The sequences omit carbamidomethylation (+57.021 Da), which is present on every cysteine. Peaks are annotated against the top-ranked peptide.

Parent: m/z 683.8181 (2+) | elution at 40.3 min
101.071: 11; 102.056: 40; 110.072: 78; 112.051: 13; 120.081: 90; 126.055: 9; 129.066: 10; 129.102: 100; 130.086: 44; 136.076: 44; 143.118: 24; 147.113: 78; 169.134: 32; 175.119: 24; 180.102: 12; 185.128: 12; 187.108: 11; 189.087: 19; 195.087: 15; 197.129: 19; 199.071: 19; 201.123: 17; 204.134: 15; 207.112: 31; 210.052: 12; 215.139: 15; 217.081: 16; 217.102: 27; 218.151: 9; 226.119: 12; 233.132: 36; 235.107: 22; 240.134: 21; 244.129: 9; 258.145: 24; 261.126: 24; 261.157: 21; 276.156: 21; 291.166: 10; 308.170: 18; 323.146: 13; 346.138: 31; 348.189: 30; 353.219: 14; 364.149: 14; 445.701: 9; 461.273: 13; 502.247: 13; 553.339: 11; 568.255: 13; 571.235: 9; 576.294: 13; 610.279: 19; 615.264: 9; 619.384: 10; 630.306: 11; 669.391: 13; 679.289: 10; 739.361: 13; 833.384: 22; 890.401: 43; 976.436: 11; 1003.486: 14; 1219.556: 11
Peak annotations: 101.071: imm. Q, 102.056: imm. E, 110.072: imm. H, 120.081: imm. F, 129.102: y1-H2O, 130.086: y1-NH3, 136.076: imm. Y, 147.113: y1, 189.087: internal SE-CO, 195.087: internal GH, 199.071: internal SE-H2O, 207.112: a2, 217.081: internal SE, 235.107: b2, 258.145: y2-H2O, 276.156: y2, 308.170: internal IGH, 323.146: internal GHQ, 346.138: b3-H2O, 364.149: b3, 445.701: y7²⁺, 502.247: y8²⁺, 568.255: y4, 610.279: y10²⁺, 679.289: y5-NH3, 833.384: y6, 890.401: y7, 1003.486: y8, 1219.556: y10
Peptide call: FSEIGHQYEEK
ID confidence: high, 99%
Mods: none; Elemental formula: C61H87N15O21; Calculated mass: 1365.6201 Da; Error: +1.1 ppm; Bonds covered: 8 of 10; From protein: Transport and Golgi organization protein 1 homolog (CELE_T22C1.6, Q22666); Location: 146-156; Neutral mass: 1365.622 Da

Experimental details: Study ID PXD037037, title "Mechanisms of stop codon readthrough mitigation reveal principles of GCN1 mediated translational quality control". The study's record names Caenorhabditis elegans and Homo sapiens. Digestion enzyme: trypsin. Spectra were acquired by HCD fragmentation; the instrument was Q Exactive HF.